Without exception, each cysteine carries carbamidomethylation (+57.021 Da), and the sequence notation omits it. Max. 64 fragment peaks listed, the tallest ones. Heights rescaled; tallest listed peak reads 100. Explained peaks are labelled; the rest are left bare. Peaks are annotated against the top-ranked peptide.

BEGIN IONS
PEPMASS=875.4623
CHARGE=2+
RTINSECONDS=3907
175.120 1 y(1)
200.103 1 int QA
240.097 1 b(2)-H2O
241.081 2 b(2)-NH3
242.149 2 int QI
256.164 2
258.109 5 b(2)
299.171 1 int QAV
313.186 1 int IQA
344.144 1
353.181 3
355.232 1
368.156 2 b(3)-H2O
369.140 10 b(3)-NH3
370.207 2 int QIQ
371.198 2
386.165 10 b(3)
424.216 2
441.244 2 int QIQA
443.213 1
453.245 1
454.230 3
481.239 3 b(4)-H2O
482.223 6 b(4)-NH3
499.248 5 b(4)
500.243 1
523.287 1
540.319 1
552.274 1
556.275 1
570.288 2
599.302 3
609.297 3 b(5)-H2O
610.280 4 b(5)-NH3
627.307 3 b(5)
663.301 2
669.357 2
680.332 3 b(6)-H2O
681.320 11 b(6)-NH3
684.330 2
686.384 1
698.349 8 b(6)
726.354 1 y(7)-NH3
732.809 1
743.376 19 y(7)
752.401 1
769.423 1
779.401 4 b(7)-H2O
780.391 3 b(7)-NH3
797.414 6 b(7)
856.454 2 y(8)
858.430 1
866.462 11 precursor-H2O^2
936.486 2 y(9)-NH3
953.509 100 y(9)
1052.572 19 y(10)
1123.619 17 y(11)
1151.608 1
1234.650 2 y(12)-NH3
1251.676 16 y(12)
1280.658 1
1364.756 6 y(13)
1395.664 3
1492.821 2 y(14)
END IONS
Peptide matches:
1. QEQIQAVPIPNSQAAR [secure]
Mods: none | Chemical formula: C74H124N24O25 | Precursor error: -3.9 ppm | Explained intensity: 87% | Bonds covered: 9 of 15

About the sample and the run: organism=Cricetulus griseus. Sample details: strain: CHO-K1 (monoclonal antibody producing); material: cells; medium: SFM-II; treatment: temperature shift to 31 °C. The protein sample was treated with trypsin for digestion. The fragmentation method was HCD, and the measurements were made on Orbitrap Eclipse.